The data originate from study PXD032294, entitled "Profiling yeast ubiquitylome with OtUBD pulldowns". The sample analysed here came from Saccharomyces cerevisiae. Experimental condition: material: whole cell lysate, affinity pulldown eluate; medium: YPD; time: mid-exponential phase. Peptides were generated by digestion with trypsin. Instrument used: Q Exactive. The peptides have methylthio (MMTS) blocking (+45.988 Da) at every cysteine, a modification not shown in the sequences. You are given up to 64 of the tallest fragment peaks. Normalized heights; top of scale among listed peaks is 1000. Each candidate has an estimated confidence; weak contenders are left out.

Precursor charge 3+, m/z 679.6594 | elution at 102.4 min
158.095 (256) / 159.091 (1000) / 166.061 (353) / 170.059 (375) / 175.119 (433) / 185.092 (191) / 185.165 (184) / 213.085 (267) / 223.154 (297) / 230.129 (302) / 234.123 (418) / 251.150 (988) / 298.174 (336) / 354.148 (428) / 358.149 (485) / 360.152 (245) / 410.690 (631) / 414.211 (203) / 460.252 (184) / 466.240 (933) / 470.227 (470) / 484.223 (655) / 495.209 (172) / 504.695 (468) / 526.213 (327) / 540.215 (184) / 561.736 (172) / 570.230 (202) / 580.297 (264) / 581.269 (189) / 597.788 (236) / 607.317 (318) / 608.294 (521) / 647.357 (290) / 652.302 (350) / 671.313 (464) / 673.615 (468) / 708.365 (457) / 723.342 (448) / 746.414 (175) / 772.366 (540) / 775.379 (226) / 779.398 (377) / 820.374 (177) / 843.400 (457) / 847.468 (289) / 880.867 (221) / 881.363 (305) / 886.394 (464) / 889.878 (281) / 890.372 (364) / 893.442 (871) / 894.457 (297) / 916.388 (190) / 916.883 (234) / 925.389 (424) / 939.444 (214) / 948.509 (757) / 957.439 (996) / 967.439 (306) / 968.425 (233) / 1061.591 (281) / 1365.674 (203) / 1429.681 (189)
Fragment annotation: 158.10 -> y1-NH3 | 175.12 -> y1 | 223.15 -> a2 | 251.15 -> b2 | 358.15 -> internal HYG | 360.15 -> internal PDF | 410.69 -> b7++ | 414.21 -> b3 | 460.25 -> y4-CH4SO | 470.23 -> y8-H2O++ | 484.22 -> b8++ | 495.21 -> internal HYGH | 580.30 -> a5 | 597.79 -> b10++ | 607.32 -> y5-CH4SO | 608.29 -> b5 | 671.31 -> y5 | 708.37 -> y6-CH4SO | 772.37 -> y6 | 779.40 -> y7-CH4SO | 820.37 -> b7 | 843.40 -> y7 | 893.44 -> y8-CH4SO | 939.44 -> y8-H2O | 957.44 -> y8 | 967.44 -> b8 | 1365.67 -> y12-CH4SO | 1429.68 -> y12
Top candidate: LHYGHPDFINATFM[Oxidation]TTR, secure
Mods: oxidation on M14; Molecular formula: C92H133N25O26S; Calculated mass: 2035.9574 Da; Explained intensity: 48%; Measured neutral mass: 2035.956 Da